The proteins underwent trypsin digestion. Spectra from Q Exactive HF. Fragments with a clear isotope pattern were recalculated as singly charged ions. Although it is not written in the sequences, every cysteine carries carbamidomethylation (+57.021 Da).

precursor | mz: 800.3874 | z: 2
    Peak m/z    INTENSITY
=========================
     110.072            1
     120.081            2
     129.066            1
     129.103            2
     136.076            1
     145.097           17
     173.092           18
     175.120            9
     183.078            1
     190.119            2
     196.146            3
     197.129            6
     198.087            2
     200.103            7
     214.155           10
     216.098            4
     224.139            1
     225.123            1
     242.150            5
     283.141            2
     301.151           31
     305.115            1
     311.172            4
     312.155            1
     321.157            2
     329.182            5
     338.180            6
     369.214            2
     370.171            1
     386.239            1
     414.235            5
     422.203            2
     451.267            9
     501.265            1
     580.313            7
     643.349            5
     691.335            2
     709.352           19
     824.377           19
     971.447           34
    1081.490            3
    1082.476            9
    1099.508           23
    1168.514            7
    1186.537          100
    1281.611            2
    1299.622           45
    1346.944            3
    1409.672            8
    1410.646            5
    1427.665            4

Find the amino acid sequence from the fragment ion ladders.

The precursor ion (m/z 800.3874, charge 2+) has a neutral mass of 1598.760 Da.

The y ladder begins at 19.018 (water plus a proton) and is read from the C-terminus:
y1 175.120: +156.102 = R
y2 338.180: +163.060 = Y
y3 451.267: +113.087 = L/I
y4 580.313: +129.046 = E
y5 709.352: +129.039 = E
y6 824.377: +115.025 = D
y7 971.447: +147.070 = F
y8 1099.508: +128.061 = Q
y9 1186.537: +87.029 = S
y10 1299.622: +113.085 = L/I
Last y -> MH+ (whole peptide): 300.15 = a stretch of undetermined residues

With a proton (1.007) as the starting point, the b ladder from the N-terminus reads:
b2 173.092: +172.085 = a mass that would fit A + T
b3 301.151: +128.059 = Q
b4 414.235: +113.084 = L/I
b5 501.265: +87.030 = S

Partial sequence: <gap 172.085>QLSQFDEELYR. Any L could be I.

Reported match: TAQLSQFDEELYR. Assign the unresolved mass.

Gap 172.085 -> TA (172.085)
Its calculated mass is 1598.758 Da, and the precursor gives 1598.760.

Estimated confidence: 99%
Annotated peaks: 120.081 -> imm F, 136.076 -> imm Y, 145.097 -> a2, 173.092 -> b2, 175.120 -> y1, 198.087 -> internal SQ-18, 200.103 -> internal AQ, 214.155 -> internal QL-28, 216.098 -> internal SQ, 242.150 -> internal QL, 283.141 -> b3-18, 301.151 -> b3, 311.172 -> internal QLS-18, 321.157 -> y2-17, 329.182 -> internal QLS, 338.180 -> y2, 386.239 -> a4, 414.235 -> b4, 451.267 -> y3, 501.265 -> b5, 580.313 -> y4, 691.335 -> y5-18, 709.352 -> y5, 824.377 -> y6, 971.447 -> y7, 1081.490 -> y8-18, 1082.476 -> y8-17, 1099.508 -> y8, 1186.537 -> y9, 1281.611 -> y10-18, 1299.622 -> y10, 1409.672 -> y11-18, 1410.646 -> y11-17